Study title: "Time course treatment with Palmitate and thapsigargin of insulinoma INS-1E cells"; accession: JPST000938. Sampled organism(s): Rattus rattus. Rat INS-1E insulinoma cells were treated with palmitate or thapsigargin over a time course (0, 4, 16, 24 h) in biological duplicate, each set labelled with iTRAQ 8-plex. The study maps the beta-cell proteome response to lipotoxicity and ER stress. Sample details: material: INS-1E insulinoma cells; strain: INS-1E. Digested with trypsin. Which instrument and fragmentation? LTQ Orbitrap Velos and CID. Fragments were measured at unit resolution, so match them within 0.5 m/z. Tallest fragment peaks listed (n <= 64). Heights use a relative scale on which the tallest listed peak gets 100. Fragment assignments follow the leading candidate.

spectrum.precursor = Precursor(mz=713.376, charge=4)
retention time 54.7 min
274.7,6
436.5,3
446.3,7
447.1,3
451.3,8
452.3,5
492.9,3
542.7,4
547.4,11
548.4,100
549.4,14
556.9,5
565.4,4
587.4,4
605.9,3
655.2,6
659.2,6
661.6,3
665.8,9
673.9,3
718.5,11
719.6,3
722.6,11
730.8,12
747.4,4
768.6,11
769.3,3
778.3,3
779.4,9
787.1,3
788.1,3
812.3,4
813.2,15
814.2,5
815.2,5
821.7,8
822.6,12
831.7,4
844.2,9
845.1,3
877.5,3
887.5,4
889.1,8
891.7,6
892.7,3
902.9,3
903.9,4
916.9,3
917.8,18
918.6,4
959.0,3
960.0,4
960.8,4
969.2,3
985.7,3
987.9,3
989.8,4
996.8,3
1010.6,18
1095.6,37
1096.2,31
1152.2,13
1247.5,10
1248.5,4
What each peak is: 451.3: y1 | 548.4: y2 | 274.7: y2++ | 661.6: y3 | 718.5: y4 | 831.7: y5 | 492.9: b6++ | 556.9: b7++ | 665.8: b8++ | 722.6: b9++ | 779.4: b10++ | 815.2: b11++ | 1010.6: b14++ | 1095.6: b16++ | 1152.2: b17++ | 549.4: y2 M+1 | 719.6: y4 M+1
Top hit: (+304.21)-HTDNVIQW(+31.99)LNAM(+15.99)DEIGLPK(+304.21) (strong, 85%)
PTMs: an iTRAQ 8-plex tag on the N-terminus, dioxidation on W8, oxidation on M12 and an iTRAQ 8-plex tag on K19; Elemental formula: C111[13C]14H200N32[15N]2O39S; Share of listed intensity explained: 47%; Observed mass: 2849.475 Da